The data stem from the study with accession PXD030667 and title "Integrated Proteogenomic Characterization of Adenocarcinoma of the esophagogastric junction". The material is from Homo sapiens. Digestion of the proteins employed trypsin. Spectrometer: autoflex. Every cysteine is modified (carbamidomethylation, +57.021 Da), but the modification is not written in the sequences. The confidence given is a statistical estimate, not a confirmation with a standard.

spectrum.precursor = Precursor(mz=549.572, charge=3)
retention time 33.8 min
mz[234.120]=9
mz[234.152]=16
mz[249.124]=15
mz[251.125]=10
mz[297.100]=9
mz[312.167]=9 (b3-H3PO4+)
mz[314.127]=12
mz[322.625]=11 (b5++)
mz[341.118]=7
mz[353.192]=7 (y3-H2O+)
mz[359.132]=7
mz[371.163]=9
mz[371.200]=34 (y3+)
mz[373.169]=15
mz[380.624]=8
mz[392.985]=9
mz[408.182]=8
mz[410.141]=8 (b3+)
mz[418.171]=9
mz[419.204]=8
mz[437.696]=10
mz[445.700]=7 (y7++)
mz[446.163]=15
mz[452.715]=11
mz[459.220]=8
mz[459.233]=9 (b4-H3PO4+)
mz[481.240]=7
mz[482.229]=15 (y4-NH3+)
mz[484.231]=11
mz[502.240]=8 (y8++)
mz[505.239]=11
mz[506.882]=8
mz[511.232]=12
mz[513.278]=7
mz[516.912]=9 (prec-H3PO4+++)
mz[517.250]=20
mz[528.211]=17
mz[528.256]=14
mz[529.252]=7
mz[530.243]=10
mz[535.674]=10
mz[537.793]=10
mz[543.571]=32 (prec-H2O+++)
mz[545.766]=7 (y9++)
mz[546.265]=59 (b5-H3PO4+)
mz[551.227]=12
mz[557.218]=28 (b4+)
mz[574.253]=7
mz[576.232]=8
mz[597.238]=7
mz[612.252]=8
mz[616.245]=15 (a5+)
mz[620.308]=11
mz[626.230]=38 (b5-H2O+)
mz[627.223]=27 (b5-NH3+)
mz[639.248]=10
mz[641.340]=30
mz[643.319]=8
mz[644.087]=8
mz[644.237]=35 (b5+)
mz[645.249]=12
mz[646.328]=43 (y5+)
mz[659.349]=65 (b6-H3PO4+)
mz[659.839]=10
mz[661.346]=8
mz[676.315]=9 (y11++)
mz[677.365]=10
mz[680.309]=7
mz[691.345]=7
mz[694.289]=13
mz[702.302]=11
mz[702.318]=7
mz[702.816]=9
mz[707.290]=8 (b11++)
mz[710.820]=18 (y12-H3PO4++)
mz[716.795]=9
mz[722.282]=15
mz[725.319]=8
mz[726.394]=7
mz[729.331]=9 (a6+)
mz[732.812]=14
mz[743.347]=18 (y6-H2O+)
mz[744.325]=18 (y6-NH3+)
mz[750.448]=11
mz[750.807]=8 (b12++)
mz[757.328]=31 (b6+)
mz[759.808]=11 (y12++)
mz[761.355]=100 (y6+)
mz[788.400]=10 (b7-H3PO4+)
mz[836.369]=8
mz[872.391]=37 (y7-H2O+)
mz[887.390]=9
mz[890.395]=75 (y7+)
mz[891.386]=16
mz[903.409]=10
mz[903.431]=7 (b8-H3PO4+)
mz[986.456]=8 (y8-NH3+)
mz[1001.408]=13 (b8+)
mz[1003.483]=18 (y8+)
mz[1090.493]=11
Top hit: KS(ph)NFSLEDFQHSK
Match probability: 99%
Modified residues: phosphorylation on S2 | Calculated monoisotopic mass: 1645.7138 Da | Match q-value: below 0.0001 | Taxon: Homo sapiens | Order not shown by the fragments: F9-Q10